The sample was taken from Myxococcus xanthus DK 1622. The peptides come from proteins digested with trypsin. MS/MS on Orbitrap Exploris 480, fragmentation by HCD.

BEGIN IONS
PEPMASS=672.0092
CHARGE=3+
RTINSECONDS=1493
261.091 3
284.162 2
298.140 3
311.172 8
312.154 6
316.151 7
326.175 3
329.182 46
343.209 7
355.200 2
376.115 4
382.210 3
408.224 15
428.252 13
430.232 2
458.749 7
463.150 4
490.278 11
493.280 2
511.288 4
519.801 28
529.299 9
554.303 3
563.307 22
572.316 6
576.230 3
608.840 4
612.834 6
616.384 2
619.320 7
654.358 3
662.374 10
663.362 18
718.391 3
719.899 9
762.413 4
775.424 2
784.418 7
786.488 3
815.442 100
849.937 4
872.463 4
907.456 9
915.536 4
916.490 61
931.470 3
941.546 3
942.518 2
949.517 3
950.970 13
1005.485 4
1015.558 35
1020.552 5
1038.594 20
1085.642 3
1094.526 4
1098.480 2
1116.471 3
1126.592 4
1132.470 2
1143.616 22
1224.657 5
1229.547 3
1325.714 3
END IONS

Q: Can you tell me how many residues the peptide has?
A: A total of 18 residues.

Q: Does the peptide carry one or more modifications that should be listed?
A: No.

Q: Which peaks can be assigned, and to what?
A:
y8 941.546
y9 +P 1038.594
y9++ 519.801
y11 +GE 1224.657
y11++ 612.834
y12 +T 1325.714
y12++ 663.362
y13++ +L 719.899
y14++ +E 784.418
y15++ +M 849.937
y16++ +D 907.456
y17++ +S 950.970
b3 +ISD 316.151
b5 +ME 576.230
y9-NH3++ 511.288
y12-H2O++ 654.358
y14-H2O++ 775.424
b3-H2O 298.140
int(DME) 376.115
int(SDME) 463.150

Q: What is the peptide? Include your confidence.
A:
1. ISDMELTGEPPDKIELAR (99%)
Probably co-isolated: TVQVTPVEFPAR [z=2] - b3 329.182, y3 343.209, b4 428.252, y4 490.278, b5 529.299, y5 619.320, y6 718.391, y7 815.442, y8 916.490, y9 1015.558, y10 1143.616